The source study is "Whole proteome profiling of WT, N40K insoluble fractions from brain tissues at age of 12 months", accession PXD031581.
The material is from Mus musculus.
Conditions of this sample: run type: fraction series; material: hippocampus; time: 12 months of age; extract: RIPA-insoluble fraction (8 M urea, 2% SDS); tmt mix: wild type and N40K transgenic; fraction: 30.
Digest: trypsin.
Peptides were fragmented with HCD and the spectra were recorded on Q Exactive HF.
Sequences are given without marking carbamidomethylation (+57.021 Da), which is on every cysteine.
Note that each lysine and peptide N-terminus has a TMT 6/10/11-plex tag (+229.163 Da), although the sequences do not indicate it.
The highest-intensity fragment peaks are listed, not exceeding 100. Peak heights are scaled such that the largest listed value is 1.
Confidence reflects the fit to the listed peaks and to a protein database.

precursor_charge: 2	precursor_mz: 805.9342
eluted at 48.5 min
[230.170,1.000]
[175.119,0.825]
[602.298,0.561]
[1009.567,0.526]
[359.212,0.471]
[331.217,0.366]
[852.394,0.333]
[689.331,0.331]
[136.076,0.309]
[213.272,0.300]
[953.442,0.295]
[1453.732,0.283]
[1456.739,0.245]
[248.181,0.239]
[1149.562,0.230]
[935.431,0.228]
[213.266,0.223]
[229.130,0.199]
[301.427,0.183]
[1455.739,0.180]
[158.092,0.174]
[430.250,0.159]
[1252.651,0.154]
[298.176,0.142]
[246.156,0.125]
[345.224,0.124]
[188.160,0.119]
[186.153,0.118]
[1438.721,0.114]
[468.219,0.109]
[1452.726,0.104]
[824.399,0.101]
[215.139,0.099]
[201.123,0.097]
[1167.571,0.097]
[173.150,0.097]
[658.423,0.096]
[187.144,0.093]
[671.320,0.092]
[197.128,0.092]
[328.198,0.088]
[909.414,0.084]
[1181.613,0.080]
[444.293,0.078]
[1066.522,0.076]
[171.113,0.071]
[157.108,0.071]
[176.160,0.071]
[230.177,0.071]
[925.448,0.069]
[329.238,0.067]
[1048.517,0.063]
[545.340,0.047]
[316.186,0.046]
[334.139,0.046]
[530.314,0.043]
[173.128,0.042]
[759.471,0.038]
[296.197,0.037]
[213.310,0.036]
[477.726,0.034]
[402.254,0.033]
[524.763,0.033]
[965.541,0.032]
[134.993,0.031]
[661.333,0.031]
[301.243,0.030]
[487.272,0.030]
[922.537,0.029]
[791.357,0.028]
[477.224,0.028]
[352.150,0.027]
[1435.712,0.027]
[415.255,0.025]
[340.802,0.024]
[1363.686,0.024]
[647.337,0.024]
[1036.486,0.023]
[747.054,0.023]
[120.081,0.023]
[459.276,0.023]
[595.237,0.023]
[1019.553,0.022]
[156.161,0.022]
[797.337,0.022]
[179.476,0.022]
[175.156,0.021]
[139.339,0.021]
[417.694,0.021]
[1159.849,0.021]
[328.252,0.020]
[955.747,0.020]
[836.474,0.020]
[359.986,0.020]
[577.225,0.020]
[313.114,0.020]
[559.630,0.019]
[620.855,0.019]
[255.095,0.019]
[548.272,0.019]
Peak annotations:
230.170	whole tag
175.119	y1+
602.298	b4+
1009.567	y9+
359.212	b1+
331.217	a1+
852.394	b6+
689.331	b5+
136.076	immonium Y
953.442	b7+
1149.562	b9-H2O+
935.431	b7-H2O+
229.130	y2-NH3+
158.092	y1-NH3+
430.250	b2+
1252.651	y12+
298.176	int(TLT-H2O)
246.156	y2+
345.224	y3+
824.399	a6+
215.139	int(TL)
201.123	int(TV)
1167.571	b9+
658.423	y6+
187.144	int(TL-CO)
671.320	b5-H2O+
197.128	int(TL-H2O)
328.198	y3-NH3+
1181.613	y11+
444.293	y4+
1066.522	b8+
171.113	int(VA)
157.108	y1-H2O+
925.448	a7+
1048.517	b8-H2O+
545.340	y5+
316.186	int(TLT)
334.139	int(SYT-H2O)
173.128	int(TV-CO)
759.471	y7+
402.254	a2+
661.333	a5+
487.272	b3+
922.537	y8+
352.150	int(SYT)
415.255	int(TLTV)
459.276	a3+
Sequences that fit:
1. EAGDSYTLTVVAR [99%]
Elemental formula: C67[13C]4H116N17[15N]O24
Explained intensity: 70%
Backbone bonds with an ion: 12 of 12
Protein: MKIAA1400 protein (Pcdh10, Q80TE2)
Protein's organism: Mus musculus
Precursor neutral mass: 1609.854 Da
Order taken from the database: none